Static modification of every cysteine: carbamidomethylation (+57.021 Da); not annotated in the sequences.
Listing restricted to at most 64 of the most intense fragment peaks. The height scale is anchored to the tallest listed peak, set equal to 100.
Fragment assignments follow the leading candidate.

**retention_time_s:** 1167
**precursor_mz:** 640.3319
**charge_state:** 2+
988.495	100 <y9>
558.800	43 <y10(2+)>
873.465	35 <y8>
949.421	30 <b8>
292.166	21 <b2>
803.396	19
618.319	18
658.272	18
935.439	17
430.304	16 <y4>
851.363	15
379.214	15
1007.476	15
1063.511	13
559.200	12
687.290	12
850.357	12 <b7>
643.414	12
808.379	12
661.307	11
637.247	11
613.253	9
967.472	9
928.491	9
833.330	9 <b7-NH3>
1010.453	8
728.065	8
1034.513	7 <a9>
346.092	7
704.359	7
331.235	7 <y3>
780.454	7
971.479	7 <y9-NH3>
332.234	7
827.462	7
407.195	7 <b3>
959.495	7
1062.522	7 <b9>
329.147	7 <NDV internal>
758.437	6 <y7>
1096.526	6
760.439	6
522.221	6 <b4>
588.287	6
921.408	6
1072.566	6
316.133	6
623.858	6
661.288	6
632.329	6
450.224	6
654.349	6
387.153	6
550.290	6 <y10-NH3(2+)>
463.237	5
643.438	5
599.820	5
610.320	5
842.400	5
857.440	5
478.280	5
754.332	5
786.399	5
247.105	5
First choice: YKDS[Formyl]NDVVIAK [0.80]; YKDS[Formyl]DNVVIAK [0.10]

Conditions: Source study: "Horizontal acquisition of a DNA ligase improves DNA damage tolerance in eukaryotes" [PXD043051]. The sample derives from Adineta vaga. Sample details: material: whole animal soluble protein extract. The proteins were cleaved with trypsin. The experiment used timsTOF Pro as its mass spectrometer.